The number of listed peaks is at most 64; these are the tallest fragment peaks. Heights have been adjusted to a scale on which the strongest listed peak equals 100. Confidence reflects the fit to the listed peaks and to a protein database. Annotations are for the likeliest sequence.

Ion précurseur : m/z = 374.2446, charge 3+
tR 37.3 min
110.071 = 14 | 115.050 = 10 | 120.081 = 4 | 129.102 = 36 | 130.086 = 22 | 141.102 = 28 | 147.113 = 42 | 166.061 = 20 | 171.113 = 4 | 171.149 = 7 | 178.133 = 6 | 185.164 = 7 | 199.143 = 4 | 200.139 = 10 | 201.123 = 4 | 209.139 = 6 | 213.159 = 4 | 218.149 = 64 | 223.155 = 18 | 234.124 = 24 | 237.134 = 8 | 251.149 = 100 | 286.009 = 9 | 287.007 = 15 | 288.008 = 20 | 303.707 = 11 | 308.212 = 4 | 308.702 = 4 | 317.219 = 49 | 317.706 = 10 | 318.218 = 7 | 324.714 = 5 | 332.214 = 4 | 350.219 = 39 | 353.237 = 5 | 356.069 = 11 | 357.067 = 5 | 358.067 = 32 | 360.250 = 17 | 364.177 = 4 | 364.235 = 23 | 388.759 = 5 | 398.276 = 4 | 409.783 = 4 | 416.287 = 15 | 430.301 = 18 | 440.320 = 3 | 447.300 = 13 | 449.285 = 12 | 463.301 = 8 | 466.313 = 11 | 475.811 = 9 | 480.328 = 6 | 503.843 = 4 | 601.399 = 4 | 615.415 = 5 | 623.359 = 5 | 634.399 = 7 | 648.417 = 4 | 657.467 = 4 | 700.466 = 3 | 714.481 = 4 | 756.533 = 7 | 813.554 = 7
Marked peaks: immonium H at 110.071, y1-H2O at 129.102, y1-NH3 at 130.086, y1 at 147.113, int VA at 171.113, int VV-CO at 171.149, int IV-CO at 185.164, int VV at 199.143, y2-H2O at 200.139, y2-NH3 at 201.123, int HV-CO at 209.139, int IV at 213.159, y2 at 218.149, a2 at 223.155, int HV at 237.134, b2 at 251.149, y3 at 317.219, b3 at 350.219, y4 at 430.301, b4 at 449.285
Proposed peptides: {"LHVVK[GG]IVAK": 0.99}
PTMs: a diglycine remnant of ubiquitin on K5 | Calculated mass: 1119.7128 Da | Precursor mass error: -0.8 ppm | Explained intensity: 53% | Cleavages seen: 7 of 8 | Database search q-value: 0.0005 | Precursor neutral mass: 1119.712 Da

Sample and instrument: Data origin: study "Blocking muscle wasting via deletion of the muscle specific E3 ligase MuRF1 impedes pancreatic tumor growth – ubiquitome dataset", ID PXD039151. Organism of origin: Mus musculus. The study asks whether the muscle-specific E3 ubiquitin ligase MuRF1 is required for muscle wasting caused by pancreatic cancer. Wild-type and MuRF1 knockout mice received orthotopic KPC pancreatic tumor cells or saline (sham), and tibialis anterior muscles were collected over tumor progression. This dataset covers the ubiquitinome, measured on pooled muscle samples per group. Digest: trypsin. MS/MS on Orbitrap Fusion Lumos, fragmentation by HCD.